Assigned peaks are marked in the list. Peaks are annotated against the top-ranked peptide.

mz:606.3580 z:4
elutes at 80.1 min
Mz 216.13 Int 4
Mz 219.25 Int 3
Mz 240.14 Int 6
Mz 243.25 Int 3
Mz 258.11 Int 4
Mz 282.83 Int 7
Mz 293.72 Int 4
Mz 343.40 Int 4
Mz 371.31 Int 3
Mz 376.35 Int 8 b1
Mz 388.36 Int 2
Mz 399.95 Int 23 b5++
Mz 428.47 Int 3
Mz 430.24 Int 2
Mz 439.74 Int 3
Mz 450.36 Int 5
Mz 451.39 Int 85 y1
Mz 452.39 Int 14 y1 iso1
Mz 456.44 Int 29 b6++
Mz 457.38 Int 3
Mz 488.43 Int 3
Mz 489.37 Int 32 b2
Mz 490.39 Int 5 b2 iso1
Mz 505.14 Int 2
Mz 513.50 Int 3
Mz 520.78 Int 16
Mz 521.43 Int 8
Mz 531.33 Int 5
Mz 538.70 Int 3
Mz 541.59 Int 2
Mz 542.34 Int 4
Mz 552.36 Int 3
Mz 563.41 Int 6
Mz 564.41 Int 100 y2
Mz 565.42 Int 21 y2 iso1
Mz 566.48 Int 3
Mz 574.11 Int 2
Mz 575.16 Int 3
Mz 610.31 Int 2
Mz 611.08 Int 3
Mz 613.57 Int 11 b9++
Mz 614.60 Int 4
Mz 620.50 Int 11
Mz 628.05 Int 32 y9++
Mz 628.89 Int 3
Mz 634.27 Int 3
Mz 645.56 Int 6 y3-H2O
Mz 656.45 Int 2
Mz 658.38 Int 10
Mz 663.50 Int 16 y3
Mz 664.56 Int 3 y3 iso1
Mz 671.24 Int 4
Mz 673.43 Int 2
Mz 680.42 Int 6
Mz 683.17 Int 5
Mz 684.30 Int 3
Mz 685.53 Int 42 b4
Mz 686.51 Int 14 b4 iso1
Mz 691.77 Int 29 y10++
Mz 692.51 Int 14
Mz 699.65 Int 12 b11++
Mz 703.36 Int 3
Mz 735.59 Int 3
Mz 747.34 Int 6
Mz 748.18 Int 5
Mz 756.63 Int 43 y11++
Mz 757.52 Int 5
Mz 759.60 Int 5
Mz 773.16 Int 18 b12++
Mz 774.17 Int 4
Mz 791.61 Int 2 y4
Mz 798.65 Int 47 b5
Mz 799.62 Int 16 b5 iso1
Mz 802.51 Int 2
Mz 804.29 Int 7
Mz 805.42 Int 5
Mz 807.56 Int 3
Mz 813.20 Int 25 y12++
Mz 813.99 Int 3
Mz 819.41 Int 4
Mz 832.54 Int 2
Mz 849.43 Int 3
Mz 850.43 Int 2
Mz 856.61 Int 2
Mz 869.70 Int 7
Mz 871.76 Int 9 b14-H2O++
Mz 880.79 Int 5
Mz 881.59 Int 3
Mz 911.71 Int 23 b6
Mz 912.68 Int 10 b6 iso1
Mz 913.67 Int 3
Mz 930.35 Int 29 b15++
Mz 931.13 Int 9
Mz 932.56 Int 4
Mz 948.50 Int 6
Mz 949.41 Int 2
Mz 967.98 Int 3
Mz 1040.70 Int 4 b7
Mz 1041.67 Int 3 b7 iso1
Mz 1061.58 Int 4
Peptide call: [iTRAQ8plex]-ALPVLIEQGDGFSQVLK[iTRAQ8plex]
Probability: 99%
Alternative assignments: -
Elemental formula: C97[13C]14H184N26[15N]2O31
Error: -2.6 ppm
Intensity explained: 71%
Bond coverage: 14 of 16
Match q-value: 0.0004
Observed mass: 2421.403 Da

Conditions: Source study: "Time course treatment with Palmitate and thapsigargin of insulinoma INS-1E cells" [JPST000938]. The sample material stems from Rattus rattus. Peptides were produced with trypsin as the protease. Recorded with CID fragmentation (instrument: LTQ Orbitrap Velos). MS2 resolution: low (0.5 m/z tolerance).